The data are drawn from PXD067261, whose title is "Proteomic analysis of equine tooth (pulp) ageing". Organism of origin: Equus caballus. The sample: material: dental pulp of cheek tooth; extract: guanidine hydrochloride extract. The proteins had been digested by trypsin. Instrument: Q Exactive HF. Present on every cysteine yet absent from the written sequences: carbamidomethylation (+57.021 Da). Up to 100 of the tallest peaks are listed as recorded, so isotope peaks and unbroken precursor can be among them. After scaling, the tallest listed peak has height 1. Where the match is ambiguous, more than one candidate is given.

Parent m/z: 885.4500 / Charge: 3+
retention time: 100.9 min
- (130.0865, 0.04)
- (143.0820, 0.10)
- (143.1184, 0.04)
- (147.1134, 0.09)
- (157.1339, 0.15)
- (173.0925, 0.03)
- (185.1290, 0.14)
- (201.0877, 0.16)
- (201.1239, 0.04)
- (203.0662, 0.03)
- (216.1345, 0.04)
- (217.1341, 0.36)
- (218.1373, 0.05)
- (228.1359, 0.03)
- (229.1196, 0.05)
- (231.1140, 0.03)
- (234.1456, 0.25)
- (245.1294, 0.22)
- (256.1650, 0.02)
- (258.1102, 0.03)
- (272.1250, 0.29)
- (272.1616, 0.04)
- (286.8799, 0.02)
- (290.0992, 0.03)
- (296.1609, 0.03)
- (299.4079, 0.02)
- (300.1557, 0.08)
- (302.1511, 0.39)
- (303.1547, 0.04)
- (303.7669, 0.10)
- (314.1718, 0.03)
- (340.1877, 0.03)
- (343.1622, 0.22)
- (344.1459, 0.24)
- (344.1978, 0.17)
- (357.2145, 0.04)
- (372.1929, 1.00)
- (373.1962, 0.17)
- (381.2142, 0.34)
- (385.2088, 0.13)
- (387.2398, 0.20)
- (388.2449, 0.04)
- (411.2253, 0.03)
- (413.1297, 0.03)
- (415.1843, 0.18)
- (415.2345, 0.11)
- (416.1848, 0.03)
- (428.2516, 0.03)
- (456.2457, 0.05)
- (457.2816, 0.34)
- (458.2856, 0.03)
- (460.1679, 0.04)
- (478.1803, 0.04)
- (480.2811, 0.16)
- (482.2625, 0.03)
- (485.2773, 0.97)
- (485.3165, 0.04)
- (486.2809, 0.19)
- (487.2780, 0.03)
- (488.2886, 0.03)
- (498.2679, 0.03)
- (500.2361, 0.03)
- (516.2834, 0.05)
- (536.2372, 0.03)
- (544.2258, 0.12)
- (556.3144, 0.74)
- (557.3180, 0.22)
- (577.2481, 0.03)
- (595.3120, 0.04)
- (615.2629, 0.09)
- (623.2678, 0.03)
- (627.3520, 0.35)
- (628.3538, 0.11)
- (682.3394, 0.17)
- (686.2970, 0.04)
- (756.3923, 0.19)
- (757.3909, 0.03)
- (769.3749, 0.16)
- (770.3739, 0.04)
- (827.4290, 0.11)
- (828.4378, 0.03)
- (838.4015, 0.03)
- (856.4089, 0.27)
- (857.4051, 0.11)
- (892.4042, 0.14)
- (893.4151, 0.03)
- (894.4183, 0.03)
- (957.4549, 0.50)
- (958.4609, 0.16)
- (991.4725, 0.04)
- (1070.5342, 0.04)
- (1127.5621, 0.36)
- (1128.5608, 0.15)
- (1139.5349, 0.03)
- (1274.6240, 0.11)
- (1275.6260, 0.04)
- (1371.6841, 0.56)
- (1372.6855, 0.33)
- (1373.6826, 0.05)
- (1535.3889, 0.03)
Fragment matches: 130.0865: y1-NH3, 143.0820: internal-AA, 147.1134: y1, 157.1339: internal-LA-CO, 173.0925: internal-AE-CO, 185.1290: internal-LA, 201.0877: internal-AE, 201.1239: internal-ID-CO, 203.0662: internal-SD, 216.1345: y2-H2O, 217.1341: internal-PF-CO, 218.1373: internal-PF-CO+i, 229.1196: internal-ID, 231.1140: a2, 234.1456: y2, 245.1294: internal-PF, 256.1650: internal-LAA, 272.1250: internal-AAE, 272.1616: internal-GIT, 290.0992: internal-SSD, 296.1609: internal-EAI-H2O, 300.1557: internal-AID, 302.1511: internal-PFG, 303.1547: internal-PFG+i, 314.1718: internal-EAI, 343.1622: internal-AAEA, 344.1459: internal-IDD, 344.1978: a3, 372.1929: b3, 373.1962: b3+i, 381.2142: y3, 385.2088: internal-LAAE, 415.1843: internal-AIDD, 415.2345: internal-IPFG, 416.1848: internal-AIDD+i, 457.2816: a4, 458.2856: a4+i, 480.2811: y4, 485.2773: b4, 486.2809: b4+i, 516.2834: internal-PFGIT, 556.3144: b5, 557.3180: b5+i, 595.3120: y5, 627.3520: b6, 628.3538: b6+i, 682.3394: y6, 756.3923: b7, 757.3909: b7+i, 769.3749: y7, 770.3739: y7+i, 827.4290: b8, 828.4378: b8+i, 838.4015: y8-H2O, 856.4089: y8, 857.4051: y8+i, 957.4549: y9, 958.4609: y9+i, 1070.5342: y10, 1127.5621: y11, 1128.5608: y11+i, 1274.6240: y12, 1275.6260: y12+i, 1371.6841: y13, 1372.6855: y13+i, 1373.6826: y13+2i
Possible sequences:
1. (-17.03)-QFLLAAEAIDDIPFGITSSSDVFSK, 0.99
Mods: cyclisation to pyroglutamate on the N-terminus
Monoisotopic mass: 2653.3163 Da
Explained intensity: 88%
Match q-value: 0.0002
From protein: Protein disulfide-isomerase (P4HB, A0A9L0RNA6)
Species: Equus caballus